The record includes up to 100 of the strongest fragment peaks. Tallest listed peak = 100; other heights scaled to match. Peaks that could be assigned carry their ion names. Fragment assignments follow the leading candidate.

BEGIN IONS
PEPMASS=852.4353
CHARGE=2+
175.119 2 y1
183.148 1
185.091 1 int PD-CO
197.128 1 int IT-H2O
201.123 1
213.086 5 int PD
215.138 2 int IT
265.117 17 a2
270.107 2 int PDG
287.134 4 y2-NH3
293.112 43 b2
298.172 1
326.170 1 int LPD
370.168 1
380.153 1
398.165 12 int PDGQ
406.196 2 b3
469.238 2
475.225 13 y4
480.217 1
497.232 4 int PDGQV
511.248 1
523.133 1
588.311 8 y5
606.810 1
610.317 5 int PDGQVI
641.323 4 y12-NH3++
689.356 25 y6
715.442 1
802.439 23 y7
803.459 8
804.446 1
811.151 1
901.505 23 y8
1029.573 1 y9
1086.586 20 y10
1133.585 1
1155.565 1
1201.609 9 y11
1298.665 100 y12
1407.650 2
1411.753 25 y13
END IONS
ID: YELPDGQVITIGNER [0.99]
Molecular formula: C74H118N20O26; Monoisotopic mass: 1702.8526 Da; Intensity explained: 92%; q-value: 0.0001; Precursor neutral mass: 1702.856 Da; Specificity: one end was not made by the enzyme; Residues whose order the peaks leave open: Y1-E2, G12-E14

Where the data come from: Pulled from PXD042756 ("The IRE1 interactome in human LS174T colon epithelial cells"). Taxon: Homo sapiens. Recorded for this sample: strain: LS174T; material: colon epithelial cell line. The digesting enzyme was trypsin. The mass spectrometer was Q Exactive. These are deconvoluted peaks, so an ion of higher charge, the precursor included, can appear at its 1+ m/z.